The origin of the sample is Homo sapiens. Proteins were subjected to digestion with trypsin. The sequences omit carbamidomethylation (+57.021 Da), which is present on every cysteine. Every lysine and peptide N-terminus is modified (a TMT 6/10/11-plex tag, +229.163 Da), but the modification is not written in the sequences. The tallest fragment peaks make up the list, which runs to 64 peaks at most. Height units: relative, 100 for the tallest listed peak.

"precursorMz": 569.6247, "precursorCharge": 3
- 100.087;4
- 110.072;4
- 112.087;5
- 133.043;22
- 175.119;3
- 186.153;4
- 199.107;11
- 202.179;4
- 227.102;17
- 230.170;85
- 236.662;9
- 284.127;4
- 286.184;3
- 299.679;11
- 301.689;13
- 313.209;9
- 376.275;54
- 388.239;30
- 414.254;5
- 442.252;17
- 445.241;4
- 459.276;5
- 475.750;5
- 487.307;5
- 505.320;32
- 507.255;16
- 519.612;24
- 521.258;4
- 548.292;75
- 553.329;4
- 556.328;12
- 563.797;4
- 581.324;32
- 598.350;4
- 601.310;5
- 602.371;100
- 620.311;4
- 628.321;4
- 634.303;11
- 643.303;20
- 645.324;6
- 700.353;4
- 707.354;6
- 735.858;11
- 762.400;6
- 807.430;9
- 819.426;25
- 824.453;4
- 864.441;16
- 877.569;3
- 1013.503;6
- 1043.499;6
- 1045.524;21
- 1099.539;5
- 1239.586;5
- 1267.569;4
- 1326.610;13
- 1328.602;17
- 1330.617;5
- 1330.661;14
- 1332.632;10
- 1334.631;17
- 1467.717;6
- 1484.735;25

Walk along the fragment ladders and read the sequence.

A precursor at m/z 569.6247 with charge 3+ means a neutral mass of 1705.852 Da.

y ladder from the C-terminus, baseline water + proton = 19.018:
y1 376.275: +357.257 = K(+229.16)
y2 505.320: +129.045 = E
y3 602.371: +97.051 = P
y4 762.400: +160.029 = C(+57.02)
y5 819.426: +57.026 = G
y7 1045.524: +226.098 = a mass that would fit E + P
y9 1330.661: +285.137 = a mass that would fit E + R, or V + W
Delta mass, final y ion to intact peptide (MH+): 376.20 = M(+15.99) with the terminal +229.16

Combined: M(ox)(285.137 Da)(226.098 Da)GCPEK. These steps give only the mass of each gap.

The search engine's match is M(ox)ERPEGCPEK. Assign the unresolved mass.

- ER: calculated 285.144, observed 285.137
- PE: calculated 226.095, observed 226.098
The peptide's calculated mass is 1705.853 Da.

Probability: 99%
Interpreted peaks: y1 (376.275), y2 (505.320), y3 (602.371), y3++ (301.689), y4 (762.400), y5 (819.426), y7 (1045.524), y8++ (601.310), y9 (1330.661), y2-H2O (487.307), b2-CH4SO (442.252), b3-CH4SO (598.350), b3-NH3 (645.324), precursor-CH4SO+++ (548.292), immonium R-NH3 (112.087), immonium C(cam) (133.043), intact tag (230.170)